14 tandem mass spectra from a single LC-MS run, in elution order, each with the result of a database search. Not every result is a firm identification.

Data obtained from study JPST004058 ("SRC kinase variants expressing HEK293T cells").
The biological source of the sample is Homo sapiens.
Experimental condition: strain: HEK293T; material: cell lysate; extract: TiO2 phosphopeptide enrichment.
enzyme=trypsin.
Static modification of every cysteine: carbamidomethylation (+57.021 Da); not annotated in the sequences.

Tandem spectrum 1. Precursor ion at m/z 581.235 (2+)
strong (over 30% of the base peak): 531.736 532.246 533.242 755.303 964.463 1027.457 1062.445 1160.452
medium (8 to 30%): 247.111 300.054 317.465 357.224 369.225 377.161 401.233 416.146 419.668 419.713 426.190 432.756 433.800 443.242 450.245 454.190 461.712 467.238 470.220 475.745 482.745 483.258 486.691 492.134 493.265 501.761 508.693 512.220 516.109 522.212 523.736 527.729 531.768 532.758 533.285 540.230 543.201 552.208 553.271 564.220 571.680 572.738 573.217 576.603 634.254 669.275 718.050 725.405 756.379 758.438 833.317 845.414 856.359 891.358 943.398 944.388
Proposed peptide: AM[+15.9949]STSQS[+79.9663]PTR (likely, 75%); else AM[+15.9949]STSQSPT[+79.9663]R (unlikely, 10%)
The site of the modification is ambiguous.
Fragment matches, assuming the first: 755.303 [y6] | 532.246 [parent-H3PO4 2+] | 943.398 [y8] | 845.414 [y8-H3PO4] | 419.668 [y7-H2O 2+] | 522.212 [y4-H2O] | 856.359 [y7]

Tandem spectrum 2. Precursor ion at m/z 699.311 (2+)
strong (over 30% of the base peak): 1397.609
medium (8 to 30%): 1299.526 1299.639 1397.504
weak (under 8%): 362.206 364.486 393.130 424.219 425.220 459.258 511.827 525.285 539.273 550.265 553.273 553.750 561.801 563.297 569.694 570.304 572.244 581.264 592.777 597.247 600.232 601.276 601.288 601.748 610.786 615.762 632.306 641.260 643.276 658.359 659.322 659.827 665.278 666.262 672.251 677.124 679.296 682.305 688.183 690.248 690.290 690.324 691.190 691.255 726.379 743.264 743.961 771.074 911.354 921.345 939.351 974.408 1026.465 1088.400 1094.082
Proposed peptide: ASDGSRS[+79.9663]PTPSQK (likely, 65%); else AS[+79.9663]DGSRSPTPSQK (unlikely, 15%); else ASDGS[+79.9663]RSPTPSQK (unlikely, 5%)
The site of the modification is ambiguous.
Fragment matches, assuming the first: 1397.609 [parent] | 459.258 [y4] | 921.345 [b9-H2O] | 553.750 [y10-H2O 2+] | 362.206 [y3] | 643.276 [b7-H3PO4] | 726.379 [y7-H3PO4] | 690.290 [parent-H2O 2+] | 939.351 [b9]

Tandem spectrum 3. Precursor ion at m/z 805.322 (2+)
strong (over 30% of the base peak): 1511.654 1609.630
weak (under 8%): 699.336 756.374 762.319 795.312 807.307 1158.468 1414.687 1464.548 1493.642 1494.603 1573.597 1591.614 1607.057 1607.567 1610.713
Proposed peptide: GRAS[+79.9663]PGGVSTSSS[+79.9663]DGK (unlikely, 20%); else GRAS[+79.9663]PGGVSTSS[+79.9663]SDGK (unlikely, 10%); else GRAS[+79.9663]PGGVSTS[+79.9663]SSDGK (unlikely, 10%); else GRAS[+79.9663]PGGVS[+79.9663]TSSSDGK (unlikely, 10%)
The site of the modification is ambiguous.
Fragment matches, assuming the first: 1609.630 [parent] | 1158.468 [y12] | 762.319 [b8]

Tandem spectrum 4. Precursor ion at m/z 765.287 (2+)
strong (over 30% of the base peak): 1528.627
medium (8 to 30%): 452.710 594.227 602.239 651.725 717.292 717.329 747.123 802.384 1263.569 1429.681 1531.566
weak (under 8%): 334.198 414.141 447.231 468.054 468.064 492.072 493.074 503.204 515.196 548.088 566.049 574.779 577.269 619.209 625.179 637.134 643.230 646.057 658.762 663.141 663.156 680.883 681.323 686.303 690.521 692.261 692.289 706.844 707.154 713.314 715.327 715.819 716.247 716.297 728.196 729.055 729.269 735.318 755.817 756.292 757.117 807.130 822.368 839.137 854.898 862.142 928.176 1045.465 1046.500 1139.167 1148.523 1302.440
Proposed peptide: VECGS[+79.9663]DPEENSAR (probable, 90%)
Fragment matches: 802.384 [y7] | 602.239 [y11-H3PO4 2+] | 728.196 [b6] | 447.231 [y4] | 716.297 [parent-H3PO4 2+] | 756.292 [parent-H2O 2+] | 515.196 [b5-H3PO4]

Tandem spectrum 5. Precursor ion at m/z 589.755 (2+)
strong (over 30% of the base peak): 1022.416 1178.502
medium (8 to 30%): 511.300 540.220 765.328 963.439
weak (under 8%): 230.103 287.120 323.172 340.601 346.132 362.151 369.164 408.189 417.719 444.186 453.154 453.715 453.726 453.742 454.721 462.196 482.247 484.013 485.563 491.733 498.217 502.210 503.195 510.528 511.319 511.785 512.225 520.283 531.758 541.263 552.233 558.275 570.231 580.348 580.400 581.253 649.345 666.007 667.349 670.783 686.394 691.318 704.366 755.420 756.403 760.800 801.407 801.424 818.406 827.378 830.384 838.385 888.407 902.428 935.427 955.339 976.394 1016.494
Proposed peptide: VGPCSS[+79.9663]PPAAR (likely, 75%); else VGPCS[+79.9663]SPPAAR (unlikely, 20%)
The site of the modification is ambiguous.
Fragment matches, assuming the first: 1178.502 [parent] | 1022.416 [y9] | 765.328 [y7] | 511.300 [y5] | 540.220 [y10 2+] | 667.349 [y7-H3PO4] | 503.195 [y9-NH3 2+] | 570.231 [b6-H3PO4] | 827.378 [y8-H3PO4]

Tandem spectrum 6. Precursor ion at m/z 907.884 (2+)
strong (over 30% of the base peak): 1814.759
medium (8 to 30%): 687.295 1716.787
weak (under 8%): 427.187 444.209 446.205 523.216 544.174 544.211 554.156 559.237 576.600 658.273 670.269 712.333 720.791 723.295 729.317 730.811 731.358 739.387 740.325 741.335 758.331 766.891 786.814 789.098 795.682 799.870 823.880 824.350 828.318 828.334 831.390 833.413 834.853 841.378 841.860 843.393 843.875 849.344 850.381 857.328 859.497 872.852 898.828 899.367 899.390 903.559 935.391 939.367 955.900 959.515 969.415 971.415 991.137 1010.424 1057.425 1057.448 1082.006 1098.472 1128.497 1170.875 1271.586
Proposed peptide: EINSDQATQGNISS[+79.9663]DR (possible, 55%); else EINSDQATQGNIS[+79.9663]SDR (unlikely, 35%)
The site of the modification is ambiguous.
Fragment matches, assuming the first: 1814.759 [parent] | 687.295 [b6] | 828.318 [y7] | 899.367 [parent-NH3 2+] | 1057.425 [y9] | 544.174 [y4] | 1271.586 [b12] | 939.367 [y8-NH3] | 841.378 [b8-H2O] | 427.187 [b4-NH3] | 786.814 [y14 2+] | 670.269 [b6-NH3] | 758.331 [b7] | 720.791 [y13-H2O 2+] | 559.237 [b5] | 446.205 [y4-H3PO4] | 740.325 [b7-H2O] | 444.209 [b4] | 969.415 [b9-H2O] | 834.853 [y15-NH3 2+]

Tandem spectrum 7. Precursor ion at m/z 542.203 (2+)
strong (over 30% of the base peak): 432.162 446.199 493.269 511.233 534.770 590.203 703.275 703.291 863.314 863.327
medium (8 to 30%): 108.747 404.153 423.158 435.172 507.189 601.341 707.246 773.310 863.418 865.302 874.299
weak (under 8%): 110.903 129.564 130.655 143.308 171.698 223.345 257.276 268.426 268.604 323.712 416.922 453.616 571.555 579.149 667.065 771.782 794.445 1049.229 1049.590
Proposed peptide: GYCIY[+79.9663]GDR (probable, 90%)
Fragment matches: 590.203 [y4] | 863.314 [y6] | 432.162 [y6 2+] | 703.275 [y5] | 423.158 [y6-H2O 2+]

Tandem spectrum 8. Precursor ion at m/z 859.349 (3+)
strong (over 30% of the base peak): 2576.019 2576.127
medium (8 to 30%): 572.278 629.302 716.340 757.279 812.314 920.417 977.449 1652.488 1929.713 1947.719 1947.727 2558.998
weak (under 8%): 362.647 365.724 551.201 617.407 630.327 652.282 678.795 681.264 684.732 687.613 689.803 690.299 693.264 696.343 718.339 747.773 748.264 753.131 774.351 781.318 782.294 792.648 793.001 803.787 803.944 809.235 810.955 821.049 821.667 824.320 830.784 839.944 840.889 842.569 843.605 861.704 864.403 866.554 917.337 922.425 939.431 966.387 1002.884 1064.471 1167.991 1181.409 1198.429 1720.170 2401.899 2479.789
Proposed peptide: QDHPSSM[+15.9949]GVY[+79.9663]GQESGGFSGPGENR (likely, 70%); else QDHPS[+79.9663]SM[+15.9949]GVYGQESGGFSGPGENR (unlikely, 10%); else QDHPSS[+79.9663]M[+15.9949]GVYGQESGGFSGPGENR (unlikely, 5%)
The site of the modification is ambiguous.
Fragment matches, assuming the first: 2576.019 [parent] | 977.449 [y10] | 572.278 [y5] | 920.417 [y9] | 1947.719 [b18] | 716.340 [y7] | 1929.713 [b18-H2O] | 629.302 [y6] | 748.264 [b13-NH3 2+] | 690.299 [y14 2+ isotope] | 2401.899 [b23] | 1198.429 [b10] | 1064.471 [y11] | 689.803 [y14 2+] | 652.282 [y13-H2O 2+] | 1002.884 [b19 2+] | 747.773 [b13-H2O 2+] | 1181.409 [b10-NH3]

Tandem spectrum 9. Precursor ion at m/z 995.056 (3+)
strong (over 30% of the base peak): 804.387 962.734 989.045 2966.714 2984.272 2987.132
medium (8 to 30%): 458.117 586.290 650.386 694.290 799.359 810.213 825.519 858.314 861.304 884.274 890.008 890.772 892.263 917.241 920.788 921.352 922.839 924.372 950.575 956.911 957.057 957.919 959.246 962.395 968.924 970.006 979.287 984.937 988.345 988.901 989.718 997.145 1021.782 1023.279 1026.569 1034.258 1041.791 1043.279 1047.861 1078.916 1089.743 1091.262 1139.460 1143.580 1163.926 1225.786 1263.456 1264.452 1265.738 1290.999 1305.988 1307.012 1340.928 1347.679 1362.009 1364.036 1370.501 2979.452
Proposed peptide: MEIDES[+79.9663]NAGSSKEEAGETS[+79.9663]PADESGAPK (unlikely, 15%); else MEIDES[+79.9663]NAGSSKEEAGETSPADES[+79.9663]GAPK (unlikely, 10%); else MEIDESNAGS[+79.9663]SKEEAGETS[+79.9663]PADESGAPK (unlikely, 10%); else MEIDESNAGSS[+79.9663]KEEAGETS[+79.9663]PADESGAPK (unlikely, 5%)
The site of the modification is ambiguous.
Fragment matches, assuming the first: 962.734 [parent-H3PO4 3+ isotope] | 989.045 [parent-H2O 3+] | 962.395 [parent-H3PO4 3+] | 1047.861 [b19-H2O 2+] | 1362.009 [y26 2+] | 924.372 [b18-H3PO4 2+] | 922.839 [b17 2+] | 1370.501 [b26 2+] | 1139.460 [y11] | 858.314 [b16 2+]

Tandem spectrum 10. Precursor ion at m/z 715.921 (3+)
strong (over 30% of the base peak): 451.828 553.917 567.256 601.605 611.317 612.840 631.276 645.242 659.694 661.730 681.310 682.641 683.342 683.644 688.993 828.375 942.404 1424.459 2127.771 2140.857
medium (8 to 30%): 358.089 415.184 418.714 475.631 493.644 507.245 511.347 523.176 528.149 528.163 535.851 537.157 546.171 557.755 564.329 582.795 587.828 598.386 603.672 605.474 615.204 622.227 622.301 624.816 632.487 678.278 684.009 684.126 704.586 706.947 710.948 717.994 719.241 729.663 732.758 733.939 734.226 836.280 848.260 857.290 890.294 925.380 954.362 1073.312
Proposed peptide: GGHM[+15.9949]DDGGY[+79.9663]SMNFNMSSSR (probable, 90%)
Fragment matches: 828.375 [y7] | 659.694 [b12 2+] | 942.404 [y8] | 681.310 [y6] | 567.256 [y5] | 925.380 [y8-NH3] | 1073.312 [b10] | 890.294 [b16-H2O 2+] | 528.149 [b10-H2O 2+] | 622.227 [b7-CH4SO] | 537.157 [b10 2+] | 493.644 [b9 2+]

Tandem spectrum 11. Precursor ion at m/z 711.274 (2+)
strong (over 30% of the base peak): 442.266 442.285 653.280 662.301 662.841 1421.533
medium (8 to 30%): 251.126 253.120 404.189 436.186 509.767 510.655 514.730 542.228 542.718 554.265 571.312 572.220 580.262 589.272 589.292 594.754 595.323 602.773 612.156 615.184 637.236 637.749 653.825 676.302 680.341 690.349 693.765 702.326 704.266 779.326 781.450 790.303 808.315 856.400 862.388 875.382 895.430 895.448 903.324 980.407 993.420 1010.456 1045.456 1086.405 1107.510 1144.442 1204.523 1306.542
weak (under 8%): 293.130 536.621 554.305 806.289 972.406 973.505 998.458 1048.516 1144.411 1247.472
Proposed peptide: FMGNSS[+79.9663]EDALDR (possible, 55%); else FMGNS[+79.9663]SEDALDR (unlikely, 35%)
The site of the modification is ambiguous.
Fragment matches, assuming the first: 1421.533 [parent] | 251.126 [a2] | 637.749 [y11 2+] | 1045.456 [y10-H3PO4] | 1086.405 [y9] | 572.220 [y10 2+] | 589.292 [y5]

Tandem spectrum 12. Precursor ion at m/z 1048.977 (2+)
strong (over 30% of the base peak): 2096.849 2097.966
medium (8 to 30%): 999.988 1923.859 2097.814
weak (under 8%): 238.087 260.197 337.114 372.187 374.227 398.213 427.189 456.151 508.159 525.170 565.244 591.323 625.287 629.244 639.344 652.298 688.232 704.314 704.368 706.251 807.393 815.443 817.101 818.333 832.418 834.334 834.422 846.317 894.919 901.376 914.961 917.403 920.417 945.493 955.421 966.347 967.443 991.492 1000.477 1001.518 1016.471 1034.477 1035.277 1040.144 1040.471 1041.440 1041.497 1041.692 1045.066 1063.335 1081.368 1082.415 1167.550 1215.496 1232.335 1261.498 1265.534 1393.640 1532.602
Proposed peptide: T[+79.9663]ASQGPQTDSVIQNSENIK (possible, 45%); else TAS[+79.9663]QGPQTDSVIQNSENIK (possible, 40%)
The site of the modification is ambiguous.
Fragment matches, assuming the first: 999.988 [parent-H3PO4 2+] | 1040.471 [parent-NH3 2+] | 945.493 [y8] | 832.418 [y7] | 260.197 [y2] | 704.368 [y6] | 427.189 [b5-H3PO4] | 652.298 [b7-H3PO4] | 955.421 [b10-H3PO4] | 1265.534 [b12] | 525.170 [b5] | 966.347 [b9] | 1167.550 [b12-H3PO4]

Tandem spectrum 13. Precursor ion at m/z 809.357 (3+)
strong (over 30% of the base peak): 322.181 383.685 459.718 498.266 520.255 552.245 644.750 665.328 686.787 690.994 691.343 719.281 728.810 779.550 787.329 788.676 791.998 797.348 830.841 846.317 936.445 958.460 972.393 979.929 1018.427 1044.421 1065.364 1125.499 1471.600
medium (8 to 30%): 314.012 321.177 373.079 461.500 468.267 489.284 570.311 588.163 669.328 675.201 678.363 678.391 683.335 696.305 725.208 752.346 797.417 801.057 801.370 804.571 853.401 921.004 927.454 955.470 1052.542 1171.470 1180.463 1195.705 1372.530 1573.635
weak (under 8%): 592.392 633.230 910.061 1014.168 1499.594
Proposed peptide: HGDEIITSTTSNY[+79.9663]ETQTFSSK (probable, 85%)
Fragment matches: 665.328 [b6] | 830.841 [y14 2+] | 552.245 [b5] | 787.329 [y13 2+] | 383.685 [b7 2+] | 936.445 [b9-H2O] | 1044.421 [b18-H2O 2+] | 853.401 [b8] | 321.177 [y3] | 1573.635 [y13] | 927.454 [y8] | 1499.594 [b13]

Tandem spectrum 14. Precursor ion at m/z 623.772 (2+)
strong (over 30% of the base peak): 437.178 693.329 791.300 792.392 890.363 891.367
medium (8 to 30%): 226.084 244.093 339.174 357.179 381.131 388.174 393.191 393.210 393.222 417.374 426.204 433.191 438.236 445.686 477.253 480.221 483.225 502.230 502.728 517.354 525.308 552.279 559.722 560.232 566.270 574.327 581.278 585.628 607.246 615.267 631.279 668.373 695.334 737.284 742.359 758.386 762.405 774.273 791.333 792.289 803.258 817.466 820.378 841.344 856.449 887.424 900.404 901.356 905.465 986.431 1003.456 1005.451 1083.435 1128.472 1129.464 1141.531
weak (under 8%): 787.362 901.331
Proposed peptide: ENIVNSFT[+79.9663]DK (possible, 60%); else ENIVNS[+79.9663]FTDK (unlikely, 30%)
The site of the modification is ambiguous.
Fragment matches, assuming the first: 792.392 [y7-H3PO4] | 791.300 [y6] | 891.367 [y7 isotope] | 693.329 [y6-H3PO4] | 890.363 [y7] | 437.178 [y7-NH3 2+] | 774.273 [y6-NH3] | 615.267 [parent-NH3 2+] | 244.093 [b2] | 226.084 [b2-H2O] | 502.230 [y8 2+] | 357.179 [b3] | 445.686 [y7 2+] | 438.236 [b4-H2O] | 905.465 [y8-H3PO4] | 1003.456 [y8] | 986.431 [y8-NH3] | 552.279 [b5-H2O] | 887.424 [b8-H3PO4] | 787.362 [b7-NH3]